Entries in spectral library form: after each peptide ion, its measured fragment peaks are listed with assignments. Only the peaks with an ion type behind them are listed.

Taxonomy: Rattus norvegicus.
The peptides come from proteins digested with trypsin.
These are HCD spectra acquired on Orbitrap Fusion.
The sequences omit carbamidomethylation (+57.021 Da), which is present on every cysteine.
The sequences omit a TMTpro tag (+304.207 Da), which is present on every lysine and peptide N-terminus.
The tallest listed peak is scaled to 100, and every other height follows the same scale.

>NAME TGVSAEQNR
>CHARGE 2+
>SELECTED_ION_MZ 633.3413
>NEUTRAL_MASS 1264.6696
Mass, Relative, Annotation
158.0924, 28, y1-NH3
175.1189, 100, y1
272.1350, 54, y2-NH3
400.1945, 26, y3-NH3
406.2619, 36, b1
417.2202, 98, y3
463.2832, 19, b2
562.3517, 42, b3
624.3352, 29, precursor-H2O++
649.3820, 33, b4
687.3068, 15, y6-NH3
704.3308, 26, y6
720.4196, 59, b5
849.4617, 50, b6
860.4207, 50, y8
Estimated probability: 0.99